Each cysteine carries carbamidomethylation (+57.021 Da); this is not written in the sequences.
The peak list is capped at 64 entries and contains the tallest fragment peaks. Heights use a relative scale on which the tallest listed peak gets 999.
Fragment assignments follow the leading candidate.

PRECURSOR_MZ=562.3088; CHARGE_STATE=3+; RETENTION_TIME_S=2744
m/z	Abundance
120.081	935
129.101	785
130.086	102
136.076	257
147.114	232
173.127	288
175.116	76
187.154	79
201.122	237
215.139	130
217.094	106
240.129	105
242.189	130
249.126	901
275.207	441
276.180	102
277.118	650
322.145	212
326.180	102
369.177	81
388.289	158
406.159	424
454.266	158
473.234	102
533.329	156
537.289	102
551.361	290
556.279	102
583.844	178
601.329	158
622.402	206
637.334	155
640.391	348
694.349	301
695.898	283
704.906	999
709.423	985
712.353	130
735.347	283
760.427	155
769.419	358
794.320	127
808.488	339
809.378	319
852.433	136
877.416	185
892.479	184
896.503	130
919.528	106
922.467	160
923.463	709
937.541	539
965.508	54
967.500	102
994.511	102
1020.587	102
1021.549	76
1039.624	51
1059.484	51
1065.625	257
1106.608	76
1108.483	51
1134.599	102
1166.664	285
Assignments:
147.114  y1
275.207  y2
388.289  y3
551.361  y4
276.180  y4^2
622.402  y5
709.423  y6
808.488  y7
937.541  y8
1065.625  y9
533.329  y9^2
1166.664  y10
583.844  y10^2
640.391  y11^2
704.906  y12^2
769.419  y13^2
277.118  b2
406.159  b3
877.416  b7
129.101  y1-18
130.086  y1-17
919.528  y8-18
695.898  y12-18^2
760.427  y13-18^2
249.126  a2
215.139  int(IT)
120.081  imm(F)
136.076  imm(Y)
Sequences that fit:
1) FEEITKEVSAYIKK (confident)
Molecular formula: C78H125N17O24
Calculated mass: 1683.9083 Da
Intensity explained: 66%
Bond coverage: 13 of 13

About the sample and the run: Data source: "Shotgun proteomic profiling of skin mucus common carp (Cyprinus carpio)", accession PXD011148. Organism(s): Cyprinus carpio. Conditions of this sample: material: skin mucus; treatment: Ichthyophthirius multifiliis exposure by cohabitation; time: 1 day post-exposure; group: exposed 1 day. Proteins were subjected to digestion with trypsin. Spectrometer: TripleTOF 5600.